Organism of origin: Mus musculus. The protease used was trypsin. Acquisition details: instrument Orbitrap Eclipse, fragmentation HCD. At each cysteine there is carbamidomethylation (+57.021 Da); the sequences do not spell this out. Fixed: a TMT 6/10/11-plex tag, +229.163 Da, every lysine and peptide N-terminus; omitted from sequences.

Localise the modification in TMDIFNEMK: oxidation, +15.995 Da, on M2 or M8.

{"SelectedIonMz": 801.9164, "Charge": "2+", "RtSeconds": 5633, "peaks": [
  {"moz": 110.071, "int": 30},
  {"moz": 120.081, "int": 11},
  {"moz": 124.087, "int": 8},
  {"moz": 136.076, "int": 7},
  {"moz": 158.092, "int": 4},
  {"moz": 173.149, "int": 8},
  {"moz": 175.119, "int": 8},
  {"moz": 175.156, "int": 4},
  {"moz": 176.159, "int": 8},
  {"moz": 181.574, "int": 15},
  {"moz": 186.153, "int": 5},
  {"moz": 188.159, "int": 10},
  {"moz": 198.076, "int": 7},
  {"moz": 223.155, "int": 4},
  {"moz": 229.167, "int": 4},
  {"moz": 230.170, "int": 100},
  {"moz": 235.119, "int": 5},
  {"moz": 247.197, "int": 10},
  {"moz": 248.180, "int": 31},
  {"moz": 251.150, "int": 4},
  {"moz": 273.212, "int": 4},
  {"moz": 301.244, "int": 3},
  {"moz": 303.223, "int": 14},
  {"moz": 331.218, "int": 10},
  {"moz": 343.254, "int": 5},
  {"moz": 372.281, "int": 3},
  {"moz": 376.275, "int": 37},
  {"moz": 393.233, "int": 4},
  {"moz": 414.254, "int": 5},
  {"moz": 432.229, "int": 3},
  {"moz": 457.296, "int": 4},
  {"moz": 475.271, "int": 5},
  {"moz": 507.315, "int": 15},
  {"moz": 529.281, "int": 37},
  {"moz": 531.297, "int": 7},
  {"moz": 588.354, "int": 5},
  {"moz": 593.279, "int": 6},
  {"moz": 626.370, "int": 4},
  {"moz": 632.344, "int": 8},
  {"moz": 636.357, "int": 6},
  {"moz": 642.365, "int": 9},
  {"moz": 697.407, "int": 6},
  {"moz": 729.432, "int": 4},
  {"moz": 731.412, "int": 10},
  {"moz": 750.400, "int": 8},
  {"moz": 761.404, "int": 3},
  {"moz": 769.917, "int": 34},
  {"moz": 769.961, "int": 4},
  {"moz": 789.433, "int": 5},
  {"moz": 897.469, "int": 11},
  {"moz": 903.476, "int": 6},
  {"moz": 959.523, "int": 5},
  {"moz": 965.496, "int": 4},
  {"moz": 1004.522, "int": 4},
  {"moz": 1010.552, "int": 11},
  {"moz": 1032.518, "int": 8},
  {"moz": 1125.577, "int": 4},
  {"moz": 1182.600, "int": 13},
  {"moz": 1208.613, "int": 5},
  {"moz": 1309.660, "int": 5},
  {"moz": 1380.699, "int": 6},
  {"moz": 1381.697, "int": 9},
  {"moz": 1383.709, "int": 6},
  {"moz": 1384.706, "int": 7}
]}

The site of modification is M2; the peptide is TM(+15.99)DIFNEMK. Placement on M2 fits y2 at 507.315, y5 at 897.469 and y6 at 1010.552; placement on M8 does not.

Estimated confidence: firm
Labelled peaks: 120.081 imm. F, 230.170 cleaved tag, 303.223 a1, 331.218 b1, 376.275 y1, 414.254 b2-64, 507.315 y2, 529.281 b3-64, 593.279 b3, 636.357 y3, 642.365 b4-64, 750.400 y4, 769.917 parent-64^2+, 789.433 b5-64, 897.469 y5, 903.476 b6-64, 1010.552 y6, 1032.518 b7-64, 1125.577 y7, 1208.613 y8-64